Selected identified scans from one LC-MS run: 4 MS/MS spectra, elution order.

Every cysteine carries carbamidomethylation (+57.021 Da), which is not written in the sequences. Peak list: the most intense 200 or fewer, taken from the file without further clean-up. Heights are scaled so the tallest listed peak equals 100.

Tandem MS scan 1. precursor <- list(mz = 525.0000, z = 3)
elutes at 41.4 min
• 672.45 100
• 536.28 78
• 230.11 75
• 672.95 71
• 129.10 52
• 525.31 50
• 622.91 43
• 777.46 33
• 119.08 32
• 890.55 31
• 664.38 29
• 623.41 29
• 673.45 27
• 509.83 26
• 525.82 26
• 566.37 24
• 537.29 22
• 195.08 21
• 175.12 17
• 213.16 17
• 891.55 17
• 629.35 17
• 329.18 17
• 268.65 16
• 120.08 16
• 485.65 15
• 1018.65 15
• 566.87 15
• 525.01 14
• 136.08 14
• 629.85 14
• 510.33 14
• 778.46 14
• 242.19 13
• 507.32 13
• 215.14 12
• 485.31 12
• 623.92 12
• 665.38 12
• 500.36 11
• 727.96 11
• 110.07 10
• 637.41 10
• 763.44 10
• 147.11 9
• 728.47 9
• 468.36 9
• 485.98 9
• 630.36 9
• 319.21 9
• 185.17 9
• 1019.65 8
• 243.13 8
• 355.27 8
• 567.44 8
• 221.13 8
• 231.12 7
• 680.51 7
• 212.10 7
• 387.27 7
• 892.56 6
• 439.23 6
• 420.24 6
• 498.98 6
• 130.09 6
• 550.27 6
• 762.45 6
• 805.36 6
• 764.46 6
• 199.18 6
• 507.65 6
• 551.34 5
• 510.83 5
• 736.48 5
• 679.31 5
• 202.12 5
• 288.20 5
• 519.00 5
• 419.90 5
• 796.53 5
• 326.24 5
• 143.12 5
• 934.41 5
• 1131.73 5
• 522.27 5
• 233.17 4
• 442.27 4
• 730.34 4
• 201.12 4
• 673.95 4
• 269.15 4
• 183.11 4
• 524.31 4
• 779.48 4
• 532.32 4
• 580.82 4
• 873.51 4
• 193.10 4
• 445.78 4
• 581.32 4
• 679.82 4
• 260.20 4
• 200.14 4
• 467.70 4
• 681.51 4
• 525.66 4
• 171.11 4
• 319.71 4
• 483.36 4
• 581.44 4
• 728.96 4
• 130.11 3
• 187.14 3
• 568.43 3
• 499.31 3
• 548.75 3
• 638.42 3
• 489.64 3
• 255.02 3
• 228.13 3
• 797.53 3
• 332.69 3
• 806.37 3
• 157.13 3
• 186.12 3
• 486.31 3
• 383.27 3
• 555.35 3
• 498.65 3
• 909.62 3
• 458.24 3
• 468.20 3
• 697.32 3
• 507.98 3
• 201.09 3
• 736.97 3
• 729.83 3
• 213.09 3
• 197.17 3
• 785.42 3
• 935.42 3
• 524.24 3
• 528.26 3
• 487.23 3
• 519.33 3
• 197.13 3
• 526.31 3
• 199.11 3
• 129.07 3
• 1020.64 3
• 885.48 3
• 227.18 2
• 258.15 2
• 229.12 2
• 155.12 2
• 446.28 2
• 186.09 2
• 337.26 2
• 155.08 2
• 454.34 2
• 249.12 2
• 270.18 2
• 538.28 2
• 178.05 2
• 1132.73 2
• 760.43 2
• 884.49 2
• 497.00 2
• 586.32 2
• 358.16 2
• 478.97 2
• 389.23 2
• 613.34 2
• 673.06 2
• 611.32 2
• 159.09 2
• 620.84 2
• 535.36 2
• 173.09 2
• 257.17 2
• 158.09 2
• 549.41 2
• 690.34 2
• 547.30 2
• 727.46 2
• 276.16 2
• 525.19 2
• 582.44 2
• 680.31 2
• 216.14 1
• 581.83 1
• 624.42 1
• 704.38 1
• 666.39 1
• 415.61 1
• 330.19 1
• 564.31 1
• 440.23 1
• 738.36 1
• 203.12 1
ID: TQVLIKLIKPYTR (0.99)
Fragment matches: y1 +R = 175.12, y3 +YT = 439.23, y4 +P = 536.28, y4 2+ = 268.65, y5 +K = 664.38, y5 2+ = 332.69, y6 +I = 777.46, y6 2+ = 389.23, y7 +L = 890.55, y7 2+ = 445.78, y8 +K = 1018.65, y8 2+ = 509.83, y9 +I = 1131.73, y9 2+ = 566.37, y10 2+ +L = 622.91, y10 3+ = 415.61, y11 2+ +V = 672.45, b2 +TQ = 230.11, b3 +V = 329.18, b4 +L = 442.27, b5 +I = 555.35, b7 +KL = 796.53, b8 +I = 909.62, y1-NH3 = 158.09, y6-NH3 = 760.43, y12-NH3 2+ = 727.96, b2-H2O = 212.10, b2-NH3 = 213.09, a2 = 202.12, precursor-H2O 3+ = 519.00, int(VL-CO) = 185.17, int(LI-CO) = 199.18, int(QV-CO) = 200.14, int(VL) = 213.16, int(LI) = 227.18, int(QV) = 228.13, int(IK) = 242.19, int(VLI) = 326.24, int(LIK) = 355.27, int(LIKL) = 468.36, int(KLIK) = 483.36, immonium Y = 136.08, a2 M+1 = 203.12, b2 M+1 = 231.12, y4 2+ M+1 = 269.15, b3 M+1 = 330.19, y3 M+1 = 440.23, y7 2+ M+1 = 446.28, y8 2+ M+1 = 510.33, y8 2+ M+2 = 510.83, precursor-H2O 3+ M+1 = 519.33, y4 M+1 = 537.29, y9 2+ M+1 = 566.87, y10 2+ M+1 = 623.41, y5 M+1 = 665.38, y5 M+2 = 666.39, y11 2+ M+1 = 672.95, y11 2+ M+2 = 673.45, y11 2+ M+3 = 673.95, y12-NH3 2+ M+1 = 728.47, y6 M+1 = 778.46, b7 M+1 = 797.53, y7 M+1 = 891.55, y7 M+2 = 892.56, y8 M+1 = 1019.65, y9 M+1 = 1132.73

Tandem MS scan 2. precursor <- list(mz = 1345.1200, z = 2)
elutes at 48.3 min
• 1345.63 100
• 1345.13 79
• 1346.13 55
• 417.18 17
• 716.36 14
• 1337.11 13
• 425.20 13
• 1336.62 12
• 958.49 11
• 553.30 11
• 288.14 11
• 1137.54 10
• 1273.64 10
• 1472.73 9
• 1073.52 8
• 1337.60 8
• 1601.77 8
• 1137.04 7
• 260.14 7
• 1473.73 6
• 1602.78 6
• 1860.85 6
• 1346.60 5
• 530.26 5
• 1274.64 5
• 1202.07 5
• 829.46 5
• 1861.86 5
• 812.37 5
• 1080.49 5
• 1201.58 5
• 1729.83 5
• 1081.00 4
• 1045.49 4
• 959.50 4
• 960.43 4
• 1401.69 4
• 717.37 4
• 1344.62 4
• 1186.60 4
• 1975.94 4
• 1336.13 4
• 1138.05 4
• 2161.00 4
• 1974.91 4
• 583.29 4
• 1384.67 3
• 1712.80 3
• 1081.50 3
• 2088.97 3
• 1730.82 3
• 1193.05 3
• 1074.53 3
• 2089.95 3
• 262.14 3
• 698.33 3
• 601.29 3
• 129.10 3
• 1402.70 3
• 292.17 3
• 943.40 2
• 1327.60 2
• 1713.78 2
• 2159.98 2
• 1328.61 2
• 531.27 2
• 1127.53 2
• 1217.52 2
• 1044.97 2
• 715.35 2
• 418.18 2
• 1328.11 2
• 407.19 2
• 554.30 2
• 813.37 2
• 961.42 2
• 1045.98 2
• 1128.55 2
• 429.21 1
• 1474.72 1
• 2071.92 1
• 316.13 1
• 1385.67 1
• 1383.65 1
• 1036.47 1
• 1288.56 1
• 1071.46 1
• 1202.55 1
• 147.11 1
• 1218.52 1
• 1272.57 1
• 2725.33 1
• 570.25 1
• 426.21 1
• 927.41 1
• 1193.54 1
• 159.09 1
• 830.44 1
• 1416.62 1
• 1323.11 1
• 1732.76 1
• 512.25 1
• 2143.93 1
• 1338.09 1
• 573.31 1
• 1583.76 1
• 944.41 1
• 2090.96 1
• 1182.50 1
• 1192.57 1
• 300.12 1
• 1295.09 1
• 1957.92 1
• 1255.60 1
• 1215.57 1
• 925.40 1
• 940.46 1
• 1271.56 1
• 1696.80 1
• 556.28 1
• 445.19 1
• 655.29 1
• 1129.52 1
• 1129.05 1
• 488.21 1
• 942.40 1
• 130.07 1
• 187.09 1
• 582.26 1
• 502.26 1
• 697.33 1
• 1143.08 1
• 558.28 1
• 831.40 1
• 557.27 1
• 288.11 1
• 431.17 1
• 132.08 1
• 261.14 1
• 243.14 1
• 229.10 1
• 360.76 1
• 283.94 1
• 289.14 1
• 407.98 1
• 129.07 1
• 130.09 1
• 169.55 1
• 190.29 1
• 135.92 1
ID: TWELANNMQEAQSIDEIYKYDK (0.99)
Fragment matches: y1 +K = 147.11, y2 +D = 262.14, y3 +Y = 425.20, y4 +K = 553.30, y5 +Y = 716.36, y6 +I = 829.46, y7 +E = 958.49, y8 +D = 1073.52, y9 +I = 1186.60, y10 +S = 1273.64, y11 +Q = 1401.69, y12 +A = 1472.73, y13 +E = 1601.77, y14 +Q = 1729.83, y16 +NM = 1974.91, y17 +N = 2088.97, y17 2+ = 1044.97, y18 +A = 2159.98, y18 2+ = 1080.49, y19 2+ +L = 1137.04, b2 +TW = 288.14, b3 +E = 417.18, b4 +L = 530.26, b5 +A = 601.29, b6 +N = 715.35, b8 +NM = 960.43, b10 +QE = 1217.52, b11 +A = 1288.56, b12 +Q = 1416.62, y1-H2O = 129.10, y1-NH3 = 130.09, y3-H2O = 407.19, y11-NH3 = 1384.67, y13-H2O = 1583.76, y14-NH3 = 1712.80, y17-NH3 = 2071.92, y17-NH3 2+ = 1036.47, y20-H2O 2+ = 1192.57, y20-NH3 2+ = 1193.05, b4-H2O = 512.25, b5-H2O = 583.29, b6-H2O = 697.33, b7-NH3 = 812.37, b8-NH3 = 943.40, b9-NH3 = 1071.46, a2 = 260.14, a4 = 502.26, a5 = 573.31, precursor-H2O 2+ = 1336.13, precursor-NH3 2+ = 1336.62, precursor 2+ = 1345.13, int(NN) = 229.10, int(EL) = 243.14, int(YK) = 292.17, int(WE) = 316.13, int(WEL) = 429.21, int(SIDE) = 445.19, int(YKYD) = 570.25, immonium W = 159.09, a2 M+1 = 261.14, b2 M+1 = 289.14, b3 M+1 = 418.18, y3 M+1 = 426.21, b4 M+1 = 531.27, y4 M+1 = 554.30, y5 M+1 = 717.37, b7-NH3 M+1 = 813.37, b8-NH3 M+1 = 944.41, y7 M+1 = 959.50, b8 M+1 = 961.42, y8 M+1 = 1074.53, y18 2+ M+1 = 1081.00, y18 2+ M+2 = 1081.50, y19 2+ M+1 = 1137.54, y19 2+ M+2 = 1138.05, b10 M+1 = 1218.52, y10 M+1 = 1274.64, precursor 2+ M+1 = 1345.63, precursor 2+ M+2 = 1346.13, y11-NH3 M+1 = 1385.67, y11 M+1 = 1402.70, y12 M+1 = 1473.73, y12 M+2 = 1474.72, y13 M+1 = 1602.78, y14 M+1 = 1730.82

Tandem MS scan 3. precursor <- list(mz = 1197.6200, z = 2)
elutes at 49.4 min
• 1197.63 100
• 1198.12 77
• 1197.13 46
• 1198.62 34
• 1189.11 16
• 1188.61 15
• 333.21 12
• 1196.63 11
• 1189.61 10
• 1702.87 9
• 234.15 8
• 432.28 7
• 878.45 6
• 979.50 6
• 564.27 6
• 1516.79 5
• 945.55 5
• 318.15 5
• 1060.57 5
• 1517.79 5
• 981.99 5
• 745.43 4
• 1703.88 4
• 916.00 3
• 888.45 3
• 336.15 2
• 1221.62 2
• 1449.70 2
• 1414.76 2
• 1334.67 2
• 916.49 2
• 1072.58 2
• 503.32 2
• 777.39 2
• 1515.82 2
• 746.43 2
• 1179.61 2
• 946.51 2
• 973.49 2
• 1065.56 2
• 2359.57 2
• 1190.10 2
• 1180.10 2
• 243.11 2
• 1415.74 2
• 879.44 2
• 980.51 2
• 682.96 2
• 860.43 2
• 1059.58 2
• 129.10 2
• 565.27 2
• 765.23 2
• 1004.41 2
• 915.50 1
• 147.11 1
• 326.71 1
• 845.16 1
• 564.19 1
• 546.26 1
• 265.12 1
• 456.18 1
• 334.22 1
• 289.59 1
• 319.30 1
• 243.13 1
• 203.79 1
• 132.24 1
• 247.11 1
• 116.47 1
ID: YTALDKWTNQLN(+0.98)SLNQAVVSK (0.98)
Fragment matches: y1 +K = 147.11, y2 +S = 234.15, y3 +V = 333.21, y4 +V = 432.28, y5 +A = 503.32, y7 +NQ = 745.43, y9 +SL = 945.55, y10 +N(+0.98) = 1060.57, y13 +NQL = 1415.74, y14 +T = 1516.79, y15 +W = 1702.87, y16 2+ +K = 916.00, y17 2+ +D = 973.49, y19 2+ +AL = 1065.56, b2 +YT = 265.12, b3 +A = 336.15, b5 +LD = 564.27, b7 +KW = 878.45, b8 +T = 979.50, b10 +NQ = 1221.62, b11 +L = 1334.67, b12 +N(+0.98) = 1449.70, b17 2+ = 981.99, y1-H2O = 129.10, b2-H2O = 247.11, b3-H2O = 318.15, b5-H2O = 546.26, b7-H2O = 860.43, precursor-H2O 2+ = 1188.61, int(NQ) = 243.11, y3 M+1 = 334.22, b5 M+1 = 565.27, y7 M+1 = 746.43, b8 M+1 = 980.51, precursor-H2O 2+ M+1 = 1189.11, precursor-H2O 2+ M+2 = 1189.61, precursor-H2O 2+ M+3 = 1190.10, y14 M+1 = 1517.79, y15 M+1 = 1703.88

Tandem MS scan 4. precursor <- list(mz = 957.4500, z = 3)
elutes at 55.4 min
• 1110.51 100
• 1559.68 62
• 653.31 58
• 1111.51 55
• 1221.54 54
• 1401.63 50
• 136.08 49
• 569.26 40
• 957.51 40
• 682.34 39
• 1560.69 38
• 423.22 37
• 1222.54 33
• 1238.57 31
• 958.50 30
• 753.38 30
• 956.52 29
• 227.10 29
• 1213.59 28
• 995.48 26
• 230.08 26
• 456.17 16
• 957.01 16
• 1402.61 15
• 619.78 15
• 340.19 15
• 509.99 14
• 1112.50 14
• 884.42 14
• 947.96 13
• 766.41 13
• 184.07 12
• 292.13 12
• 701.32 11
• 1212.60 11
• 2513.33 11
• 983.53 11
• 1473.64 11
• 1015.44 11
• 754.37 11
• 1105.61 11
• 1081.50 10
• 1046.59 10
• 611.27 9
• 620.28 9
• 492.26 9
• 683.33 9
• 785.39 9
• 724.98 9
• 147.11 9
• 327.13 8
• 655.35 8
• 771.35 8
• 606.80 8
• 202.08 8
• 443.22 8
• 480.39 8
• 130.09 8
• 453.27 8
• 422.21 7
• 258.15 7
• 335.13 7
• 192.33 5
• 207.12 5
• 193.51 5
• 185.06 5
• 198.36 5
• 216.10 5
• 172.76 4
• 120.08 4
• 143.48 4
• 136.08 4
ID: NDPEILAMTNLVSAYQN(+0.98)NDITEFEK (0.95)
Fragment matches: y1 +K = 147.11, y3 +FE = 423.22, y5 +TE = 653.31, y6 +I = 766.41, y8 +ND = 995.48, y9 +N(+0.98) = 1110.51, y10 +Q = 1238.57, y10 2+ = 619.78, y11 +Y = 1401.63, y11 2+ = 701.32, y13 +SA = 1559.68, b2 +ND = 230.08, b3 +P = 327.13, b4 +E = 456.17, b5 +I = 569.26, b6 +L = 682.34, b7 +A = 753.38, b8 +M = 884.42, b11 +TNL = 1212.60, y1-NH3 = 130.09, y2-H2O = 258.15, y10-NH3 = 1221.54, y10-NH3 2+ = 611.27, y13-H2O 2+ = 771.35, b10-H2O = 1081.50, a2 = 202.08, int(TN) = 216.10, int(PE) = 227.10, int(YQ) = 292.13, int(PEI) = 340.19, int(PEILAM) = 655.35, immonium F = 120.08, immonium Y = 136.08, y10 2+ M+1 = 620.28, y9 M+1 = 1111.51, y9 M+2 = 1112.50, y10-NH3 M+1 = 1222.54, y13 M+1 = 1560.69

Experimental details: The analysed material came from Homo sapiens. Protease: trypsin. These are HCD spectra.